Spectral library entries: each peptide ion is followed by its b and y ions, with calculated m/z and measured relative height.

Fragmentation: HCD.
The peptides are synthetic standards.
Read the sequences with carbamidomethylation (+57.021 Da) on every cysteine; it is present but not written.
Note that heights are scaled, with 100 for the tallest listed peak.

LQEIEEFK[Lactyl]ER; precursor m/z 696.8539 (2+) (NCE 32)
#1 175.119|28 <y1>
#2 242.150|100 <b2>
#3 304.162|14 <y2>
#4 371.193|51 <b3>
#5 455.219|5 <y6++>
#6 484.277|5 <b4>
#7 504.278|20 <y3>
#8 545.277|1 <b8++>
#9 613.319|1 <b5>
#10 640.312|2 <y9++>
#11 651.346|38 <y4>
#12 742.362|1 <b6>
#13 780.389|34 <y5>
#14 889.430|1 <b7>
#15 909.431|77 <y6>
#16 1022.515|53 <y7>
#17 1151.558|97 <y8>
#18 1218.589|1 <b9>
#19 1279.616|4 <y9>

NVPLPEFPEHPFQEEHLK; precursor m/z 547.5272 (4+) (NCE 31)
#1 147.113|36 <y1>
#2 214.119|40 <b2>
#3 260.197|23 <y2>
#4 263.653|3 <y4++>
#5 311.171|5 <b3>
#6 397.256|20 <y3>
#7 424.255|9 <b4>
#8 464.230|13 <y11+++>
#9 513.253|8 <y12+++>
#10 514.264|31 <y8++>
#11 521.308|3 <b5>
#12 526.298|9 <y4>
#13 582.793|7 <y9++>
#14 588.618|35 <y14+++>
#15 626.312|1 <y15+++>
#16 643.304|1 <b16+++>
#17 650.351|2 <b6>
#18 695.841|62 <y11++>
#19 769.375|38 <y12++>
#20 783.400|7 <y6>
#21 797.419|6 <b7>
#22 831.402|2 <b14++>
#23 833.897|5 <y13++>
#24 882.423|100 <y14++>
#25 894.472|5 <b8>
#26 930.468|11 <y7>
#27 938.965|1 <y15++>
#28 1027.521|45 <y8>
#29 1164.580|6 <y9>
#30 1390.675|11 <y11>
#31 1537.743|1 <y12>

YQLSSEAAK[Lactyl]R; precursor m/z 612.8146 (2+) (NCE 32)
#1 175.119|32 <y1>
#2 292.129|91 <b2>
#3 367.196|3 <y6++>
#4 375.235|13 <y2>
#5 405.213|9 <b3>
#6 446.272|7 <y3>
#7 492.245|4 <b4>
#8 517.309|18 <y4>
#9 579.277|3 <b5>
#10 646.352|10 <y5>
#11 733.384|27 <y6>
#12 779.357|2 <b7>
#13 820.416|78 <y7>
#14 933.500|100 <y8>
#15 1061.559|2 <y9>

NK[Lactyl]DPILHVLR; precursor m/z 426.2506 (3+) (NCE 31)
#1 175.119|24 <y1>
#2 262.669|22 <y4++>
#3 264.127|1 <b4++>
#4 288.203|16 <y2>
#5 315.166|25 <b2>
#6 319.211|16 <y5++>
#7 375.753|7 <y6++>
#8 377.211|1 <b6++>
#9 387.271|30 <y3>
#10 424.279|100 <y7++>
#11 430.193|18 <b3>
#12 445.740|1 <b7++>
#13 481.793|44 <y8++>
#14 495.274|1 <b8++>
#15 524.330|75 <y4>
#16 527.246|4 <b4>
#17 581.851|3 <y9++>
#18 637.414|60 <y5>
#19 640.330|7 <b5>
#20 750.498|14 <y6>
#21 753.414|8 <b6>
#22 847.551|22 <y7>
#23 962.578|1 <y8>

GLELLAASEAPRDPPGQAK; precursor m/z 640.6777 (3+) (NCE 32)
#1 147.113|33 <y1>
#2 171.113|100 <b2>
#3 218.150|16 <y2>
#4 300.155|58 <b3>
#5 413.239|23 <b4>
#6 483.262|12 <y9++>
#7 500.283|15 <y5>
#8 518.780|7 <y10++>
#9 526.324|3 <b5>
#10 583.302|14 <y11++>
#11 597.336|100 <y6>
#12 626.818|26 <y12++>
#13 662.336|47 <y13++>
#14 668.398|2 <b7>
#15 697.855|57 <y14++>
#16 754.397|33 <y15++>
#17 759.402|1 <b15++>
#18 810.939|11 <y16++>
#19 875.460|12 <y17++>
#20 887.460|1 <b18++>
#21 955.509|2 <b10>
#22 965.516|12 <y9>
#23 1036.553|1 <y10>
#24 1052.562|3 <b11>
#25 1165.596|1 <y11>
#26 1252.628|2 <y12>
#27 1323.665|3 <y13>
#28 1323.690|3 <b13>
#29 1507.786|1 <y15>

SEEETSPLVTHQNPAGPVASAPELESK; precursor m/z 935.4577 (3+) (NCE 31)
#1 147.113|14 <y1>
#2 217.082|100 <b2>
#3 234.145|30 <y2>
#4 346.124|49 <b3>
#5 363.187|10 <y3>
#6 466.240|1 <y9++>
#7 475.167|25 <b4>
#8 476.271|8 <y4>
#9 515.774|4 <y10++>
#10 564.301|24 <y11++>
#11 576.215|10 <b5>
#12 592.812|2 <y12++>
#13 663.247|7 <b6>
#14 676.856|29 <y14++>
#15 702.367|98 <y6>
#16 760.300|9 <b7>
#17 773.404|31 <y7>
#18 810.879|11 <b15++>
#19 839.389|3 <b16++>
#20 860.436|36 <y8>
#21 866.437|23 <y17++>
#22 916.961|24 <y18++>
#23 931.473|66 <y9>
#24 966.495|4 <y19++>
#25 972.452|4 <b9>
#26 1023.037|4 <y20++>
#27 1030.542|13 <y10>
#28 1071.563|28 <y21++>
#29 1115.079|32 <y22++>
#30 1127.594|32 <y11>
#31 1165.603|39 <y23++>
#32 1184.616|65 <y12>
#33 1210.559|2 <b11>
#34 1230.124|23 <y24++>
#35 1255.653|8 <y13>
#36 1286.114|14 <b25++>
#37 1294.646|4 <y25++>
#38 1352.706|37 <y14>
#39 1452.660|14 <b13>
#40 1466.749|6 <y15>
#41 1549.713|1 <b14>
#42 1594.807|9 <y16>
#43 1620.750|9 <b15>
#44 1677.771|4 <b16>
#45 1731.866|1 <y17>
#46 1832.914|2 <y18>
#47 1931.982|2 <y19>

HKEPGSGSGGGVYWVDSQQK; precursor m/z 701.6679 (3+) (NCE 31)
#1 138.089|2 <y2++>
#2 147.113|61 <y1>
#3 198.106|1 <b3++>
#4 266.161|12 <b2>
#5 275.171|1 <y2>
#6 303.148|1 <y5++>
#7 395.204|1 <b3>
#8 403.230|5 <y3>
#9 445.722|5 <y7++>
#10 447.707|1 <b10++>
#11 476.218|14 <b11++>
#12 490.262|11 <y4>
#13 492.257|1 <b4>
#14 525.752|9 <b12++>
#15 527.254|6 <y8++>
#16 549.278|10 <b5>
#17 605.289|38 <y5>
#18 605.299|38 <y10++>
#19 607.283|17 <b13++>
#20 662.320|16 <y12++>
#21 693.331|100 <b7>
#22 704.357|43 <y6>
#23 749.857|2 <b15++>
#24 780.363|5 <b8>
#25 837.385|3 <b9>
#26 890.437|34 <y7>
#27 951.428|11 <b11>
#28 983.469|6 <y19++>
#29 1050.496|13 <b12>
#30 1053.500|31 <y8>
#31 1209.590|5 <y10>
#32 1213.560|3 <b13>

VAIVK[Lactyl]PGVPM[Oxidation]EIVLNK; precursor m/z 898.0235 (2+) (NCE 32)
#1 147.113|41 <y1>
#2 171.113|26 <b2>
#3 261.156|19 <y2>
#4 284.197|100 <b3>
#5 374.240|11 <y3>
#6 383.265|58 <b4>
#7 473.308|10 <y4>
#8 480.265|13 <y8++>
#9 583.381|10 <b5>
#10 586.392|1 <y5>
#11 606.836|8 <y11++>
#12 706.895|15 <y12++>
#13 715.435|9 <y6>
#14 737.456|4 <b7>
#15 836.524|1 <b8>
#16 959.523|29 <y8>
#17 1058.591|1 <y9>
#18 1115.613|8 <y10>
#19 1212.666|100 <y11>
#20 1412.782|4 <y12>
#21 1511.850|1 <y13>
#22 1534.891|1 <b14>